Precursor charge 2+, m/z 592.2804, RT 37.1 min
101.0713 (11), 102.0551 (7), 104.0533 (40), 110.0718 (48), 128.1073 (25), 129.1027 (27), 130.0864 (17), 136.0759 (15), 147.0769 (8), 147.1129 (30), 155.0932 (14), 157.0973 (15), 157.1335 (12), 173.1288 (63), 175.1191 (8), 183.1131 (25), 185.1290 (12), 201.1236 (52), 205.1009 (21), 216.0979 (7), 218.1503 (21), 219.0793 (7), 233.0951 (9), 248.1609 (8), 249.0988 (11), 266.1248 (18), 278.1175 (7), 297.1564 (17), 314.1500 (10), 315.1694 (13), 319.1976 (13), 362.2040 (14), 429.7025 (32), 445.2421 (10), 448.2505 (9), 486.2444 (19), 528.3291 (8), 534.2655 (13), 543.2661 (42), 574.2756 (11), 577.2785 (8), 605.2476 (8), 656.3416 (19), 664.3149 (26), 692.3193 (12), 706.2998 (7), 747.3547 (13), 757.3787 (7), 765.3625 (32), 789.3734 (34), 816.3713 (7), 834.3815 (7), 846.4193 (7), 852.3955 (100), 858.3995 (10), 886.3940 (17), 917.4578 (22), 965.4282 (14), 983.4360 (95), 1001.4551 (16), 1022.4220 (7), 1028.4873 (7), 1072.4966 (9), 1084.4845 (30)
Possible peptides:
#1 VTMSTSEEATK - secure
Mods: none | Elemental formula: C47H82N12O21S | Theoretical neutral mass: 1182.5438 Da | Intensity explained: 52% | Cleavages seen: 9 of 10 | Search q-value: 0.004 | Protein match: Scaffold attachment factor B2 (SAFB2, A0A8V1AD39) | Position in protein: 475-485 | Taxon: Gallus gallus | Precursor neutral mass: 1182.546 Da | Peptide ends: one end was not made by the enzyme | Order taken from the database: none
Ions assigned: 147.1129 [y1] | 248.1609 [y2] | 319.1976 [y3] | 577.2785 [y5] | 664.3149 [y6] | 765.3625 [y7] | 852.3955 [y8] | 983.4360 [y9] | 1084.4845 [y10] | 201.1236 [b2] | 129.1027 [y1-H2O] | 130.0864 [y1-NH3] | 747.3547 [y7-H2O] | 834.3815 [y8-H2O] | 965.4282 [y9-H2O] | 183.1131 [b2-H2O] | 314.1500 [b3-H2O] | 173.1288 [a2] | 205.1009 [internal TM-CO] | 219.0793 [internal MS] | 233.0951 [internal TM] | 102.0551 [imm(E)] | 104.0533 [imm(M)]

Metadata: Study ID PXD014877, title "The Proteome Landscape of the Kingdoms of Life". Sample conditions: organism: Gallus gallus; fraction: high-pH fraction 7. Digested with trypsin. Fragment spectra were generated by HCD and measured on Q Exactive.